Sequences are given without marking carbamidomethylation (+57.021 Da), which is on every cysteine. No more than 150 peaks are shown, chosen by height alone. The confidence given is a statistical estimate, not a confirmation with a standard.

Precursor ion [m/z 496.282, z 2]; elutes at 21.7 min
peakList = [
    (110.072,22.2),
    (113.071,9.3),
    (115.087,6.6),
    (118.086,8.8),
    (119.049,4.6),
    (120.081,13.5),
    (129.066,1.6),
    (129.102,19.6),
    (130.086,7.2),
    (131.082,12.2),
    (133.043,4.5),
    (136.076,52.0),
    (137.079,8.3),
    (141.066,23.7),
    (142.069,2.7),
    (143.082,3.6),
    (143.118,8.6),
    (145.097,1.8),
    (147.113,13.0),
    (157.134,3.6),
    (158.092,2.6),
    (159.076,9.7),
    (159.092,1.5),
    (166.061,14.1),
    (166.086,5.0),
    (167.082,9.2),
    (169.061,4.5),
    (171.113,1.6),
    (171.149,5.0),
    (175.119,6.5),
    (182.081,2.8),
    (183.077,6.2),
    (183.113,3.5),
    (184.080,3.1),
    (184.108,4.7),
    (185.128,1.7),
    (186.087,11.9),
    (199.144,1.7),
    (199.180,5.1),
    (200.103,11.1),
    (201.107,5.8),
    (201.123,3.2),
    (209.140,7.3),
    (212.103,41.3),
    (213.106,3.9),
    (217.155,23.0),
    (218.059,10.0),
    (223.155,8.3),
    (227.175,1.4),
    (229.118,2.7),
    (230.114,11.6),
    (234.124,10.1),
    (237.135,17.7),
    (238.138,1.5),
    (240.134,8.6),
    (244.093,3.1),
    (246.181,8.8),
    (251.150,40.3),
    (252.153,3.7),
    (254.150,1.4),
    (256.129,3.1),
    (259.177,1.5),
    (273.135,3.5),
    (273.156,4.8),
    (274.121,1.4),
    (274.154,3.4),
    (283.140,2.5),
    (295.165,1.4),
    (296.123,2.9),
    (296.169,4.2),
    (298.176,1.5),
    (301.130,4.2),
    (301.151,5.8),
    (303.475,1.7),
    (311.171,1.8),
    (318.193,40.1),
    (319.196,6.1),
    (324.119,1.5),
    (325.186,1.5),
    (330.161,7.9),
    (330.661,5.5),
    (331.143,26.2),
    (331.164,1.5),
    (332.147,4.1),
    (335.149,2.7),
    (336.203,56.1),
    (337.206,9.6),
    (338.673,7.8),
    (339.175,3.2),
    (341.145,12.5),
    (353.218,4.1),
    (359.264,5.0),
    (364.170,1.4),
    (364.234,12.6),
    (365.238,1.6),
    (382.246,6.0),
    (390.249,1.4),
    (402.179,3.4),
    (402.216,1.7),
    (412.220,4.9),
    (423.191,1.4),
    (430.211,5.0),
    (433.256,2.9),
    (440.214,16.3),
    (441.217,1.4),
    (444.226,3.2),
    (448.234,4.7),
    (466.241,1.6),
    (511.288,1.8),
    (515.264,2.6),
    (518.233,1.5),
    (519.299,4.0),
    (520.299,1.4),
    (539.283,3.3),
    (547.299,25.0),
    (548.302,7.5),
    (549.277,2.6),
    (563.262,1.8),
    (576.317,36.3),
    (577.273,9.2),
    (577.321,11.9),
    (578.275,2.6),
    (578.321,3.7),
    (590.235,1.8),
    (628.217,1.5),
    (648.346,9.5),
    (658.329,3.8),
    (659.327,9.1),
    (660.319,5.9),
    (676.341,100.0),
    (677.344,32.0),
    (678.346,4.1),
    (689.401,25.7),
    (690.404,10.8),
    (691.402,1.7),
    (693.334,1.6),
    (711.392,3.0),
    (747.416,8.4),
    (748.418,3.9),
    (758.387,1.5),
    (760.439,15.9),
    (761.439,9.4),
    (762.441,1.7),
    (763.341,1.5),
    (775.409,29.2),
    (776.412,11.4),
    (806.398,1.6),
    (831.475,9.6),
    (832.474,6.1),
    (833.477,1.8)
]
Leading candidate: HVVPNEVVV
Probability correct: 0.99
Formula: C45H74N12O13
Theoretical neutral mass: 990.5498 Da
Explained intensity: 39%
Bond coverage: 7 of 8
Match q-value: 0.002
Specificity: one end was not made by the enzyme
Stretches of unproven order: H1-V2
Assignments: b(6) at 676.34; b(3) at 336.20; b(3)-H2O at 318.19; b(6) isotope at 677.34; b(7) at 775.41; b(5) at 547.30; y(2) at 217.16; immonium H at 110.07; b(2) at 237.14; int. VPNE at 440.21; int. PNE at 341.15; b(7) isotope at 776.41; b(3) isotope at 337.21; a(6) at 648.35; y(1) at 118.09; a(7) at 747.42; b(6)-NH3^2+ at 330.16; b(6)^2+ at 338.67; b(5) isotope at 548.30; a(2) at 209.14; b(3)-H2O isotope at 319.20; b(6)-NH3^2+ isotope at 330.66; b(6) 2nd isotope at 678.35; a(7) isotope at 748.42; b(6)-H2O at 658.33; b(5)^2+ at 274.15; int. PNEVV at 539.28; b(6)^2+ isotope at 339.18; b(4) at 433.26; int. VPN at 311.17; y(2)-H2O at 199.14; b(7)-NH3 at 758.39; b(6)-NH3^2+ 2nd isotope at 331.16; b(2) isotope at 238.14; int. VPNE isotope at 441.22

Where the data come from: The analysed material came from Homo sapiens. Sample details: material: sputum. Proteins were digested with trypsin. What were the spectra measured on? Q Exactive HF.